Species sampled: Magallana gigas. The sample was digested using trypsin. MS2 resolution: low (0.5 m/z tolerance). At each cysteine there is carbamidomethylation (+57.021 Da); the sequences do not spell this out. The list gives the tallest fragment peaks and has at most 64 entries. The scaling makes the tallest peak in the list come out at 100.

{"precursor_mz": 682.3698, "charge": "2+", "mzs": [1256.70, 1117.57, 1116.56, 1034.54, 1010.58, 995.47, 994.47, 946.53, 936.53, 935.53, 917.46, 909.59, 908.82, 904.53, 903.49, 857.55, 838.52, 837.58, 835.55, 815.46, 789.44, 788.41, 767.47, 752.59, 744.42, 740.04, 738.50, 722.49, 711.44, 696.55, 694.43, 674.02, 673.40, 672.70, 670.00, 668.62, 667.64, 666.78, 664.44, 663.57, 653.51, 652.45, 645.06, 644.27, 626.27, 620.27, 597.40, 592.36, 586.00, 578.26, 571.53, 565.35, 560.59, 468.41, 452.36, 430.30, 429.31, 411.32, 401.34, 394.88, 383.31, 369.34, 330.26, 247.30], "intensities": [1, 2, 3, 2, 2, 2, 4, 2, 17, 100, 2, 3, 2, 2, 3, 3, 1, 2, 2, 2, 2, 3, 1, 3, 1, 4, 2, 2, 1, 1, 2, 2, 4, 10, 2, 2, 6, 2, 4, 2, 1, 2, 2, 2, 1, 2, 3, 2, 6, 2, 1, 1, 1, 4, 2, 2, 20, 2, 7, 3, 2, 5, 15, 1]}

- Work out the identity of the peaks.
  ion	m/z
y5	620.27
y8 +PAF	935.53
y8(2+)	468.41
y9 +V	1034.54
b3 +TDL	330.26
b4 +V	429.31
b6 +PA	597.40
a4	401.34
parent-H2O(2+)	673.40
b4 iso1	430.30
y8 iso1	936.53

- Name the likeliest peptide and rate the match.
  * TDLVPAFCSLLK | 99%

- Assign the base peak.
  The identity of the m/z 935.53 peak is y8: the last 8 residues (PAFCSLLK), charge 1+.

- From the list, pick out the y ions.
  y5, y8 and y9.